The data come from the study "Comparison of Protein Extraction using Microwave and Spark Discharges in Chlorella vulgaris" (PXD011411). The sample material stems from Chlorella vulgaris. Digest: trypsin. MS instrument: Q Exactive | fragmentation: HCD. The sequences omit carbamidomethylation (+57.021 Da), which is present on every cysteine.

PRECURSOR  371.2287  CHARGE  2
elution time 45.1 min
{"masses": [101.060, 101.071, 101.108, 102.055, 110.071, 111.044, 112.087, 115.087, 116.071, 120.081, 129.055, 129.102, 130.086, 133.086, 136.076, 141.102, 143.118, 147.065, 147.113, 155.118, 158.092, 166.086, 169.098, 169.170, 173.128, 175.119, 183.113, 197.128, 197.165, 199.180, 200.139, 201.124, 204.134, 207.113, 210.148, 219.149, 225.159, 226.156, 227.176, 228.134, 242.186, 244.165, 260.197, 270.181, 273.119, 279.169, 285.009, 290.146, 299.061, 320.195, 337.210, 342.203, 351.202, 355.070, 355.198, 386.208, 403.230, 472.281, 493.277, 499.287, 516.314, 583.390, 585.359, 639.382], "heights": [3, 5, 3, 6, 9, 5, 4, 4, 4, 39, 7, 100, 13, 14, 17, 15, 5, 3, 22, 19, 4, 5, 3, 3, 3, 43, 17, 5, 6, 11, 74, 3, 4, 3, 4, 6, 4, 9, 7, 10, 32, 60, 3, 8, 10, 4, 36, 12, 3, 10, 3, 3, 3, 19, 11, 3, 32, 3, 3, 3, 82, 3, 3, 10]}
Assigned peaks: K immonium at 101.108 | y1-H2O at 129.102 | y1-NH3 at 130.086 | a2 at 143.118 | y1 at 147.113 | y2-H2O at 226.156 | a3 at 242.186 | y2 at 244.165 | b3 at 270.181 | y4 at 472.281
Ranking:
1) VAVIDPK (confidence 0.75)
Observed mass: 740.443 Da